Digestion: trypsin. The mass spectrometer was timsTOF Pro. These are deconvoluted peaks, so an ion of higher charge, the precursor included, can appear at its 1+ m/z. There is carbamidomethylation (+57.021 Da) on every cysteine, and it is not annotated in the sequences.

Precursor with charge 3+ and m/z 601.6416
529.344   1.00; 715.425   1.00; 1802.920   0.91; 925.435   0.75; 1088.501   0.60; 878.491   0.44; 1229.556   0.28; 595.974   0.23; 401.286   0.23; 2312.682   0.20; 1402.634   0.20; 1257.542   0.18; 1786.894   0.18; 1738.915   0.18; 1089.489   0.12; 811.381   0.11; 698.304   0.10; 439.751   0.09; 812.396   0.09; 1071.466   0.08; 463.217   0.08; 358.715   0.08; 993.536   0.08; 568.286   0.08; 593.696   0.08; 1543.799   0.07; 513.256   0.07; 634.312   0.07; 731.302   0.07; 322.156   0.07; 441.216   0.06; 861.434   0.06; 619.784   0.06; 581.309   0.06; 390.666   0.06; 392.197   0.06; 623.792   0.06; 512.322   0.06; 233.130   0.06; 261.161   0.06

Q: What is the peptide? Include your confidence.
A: M[+15.9949]LWHNLNYWQLLR (high)

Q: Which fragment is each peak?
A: [(233.130, "a2"), (401.286, "y3"), (439.751, "y6++"), (463.217, "b7++"), (512.322, "y4-NH3"), (529.344, "y4"), (595.974, "p-NH3+++"), (634.312, "b5-CH4SO"), (698.304, "b5"), (715.425, "y5"), (811.381, "b6"), (861.434, "b7-CH4SO"), (878.491, "y6"), (925.435, "b7"), (1071.466, "b8-NH3"), (1088.501, "b8"), (1257.542, "b9-NH3"), (1402.634, "b10"), (1802.920, "p")]